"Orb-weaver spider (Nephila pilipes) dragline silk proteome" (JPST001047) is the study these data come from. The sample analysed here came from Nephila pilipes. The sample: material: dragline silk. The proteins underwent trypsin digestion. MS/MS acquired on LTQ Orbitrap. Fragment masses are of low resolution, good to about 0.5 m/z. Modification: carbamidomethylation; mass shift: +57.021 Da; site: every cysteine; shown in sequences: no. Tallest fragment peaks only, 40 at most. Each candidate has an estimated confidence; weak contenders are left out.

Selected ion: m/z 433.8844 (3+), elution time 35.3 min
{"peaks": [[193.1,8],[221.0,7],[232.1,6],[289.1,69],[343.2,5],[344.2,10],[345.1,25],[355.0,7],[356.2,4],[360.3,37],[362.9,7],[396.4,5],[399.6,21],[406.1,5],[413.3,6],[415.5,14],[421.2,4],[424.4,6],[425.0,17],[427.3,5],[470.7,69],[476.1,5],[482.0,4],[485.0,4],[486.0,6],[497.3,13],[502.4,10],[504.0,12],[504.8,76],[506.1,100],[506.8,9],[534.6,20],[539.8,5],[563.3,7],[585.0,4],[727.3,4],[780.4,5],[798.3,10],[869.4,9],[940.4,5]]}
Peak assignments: 289.1 y3 +GGR; 360.3 y4 +A; 502.4 y6 +AA; 727.3 b10; 798.3 b11 +A; 399.6 b11++; 869.4 b12 +A; 940.4 b13 +A; 470.7 b13++; 506.1 b14++ +A; 343.2 y4-NH3; 413.3 y5-H2O; 425.0 b6-H2O; 780.4 b11-H2O; 497.3 b14-H2O++; 534.6 y14++ or b15++
Putative peptide: SSGPGGAAAAAAAAGGR
Estimated confidence: 99%
Competing matches: none
Formula: C51H86N20O20
Precursor error: -1.0 ppm
Bonds covered: 5 of 16
Protein: Major ampullate spidroin 2A variant 3 (MaSp2A3, A0A8X6QY56)
Observed mass: 1298.631 Da
Stretches of unproven order: S1-A10, G15-R17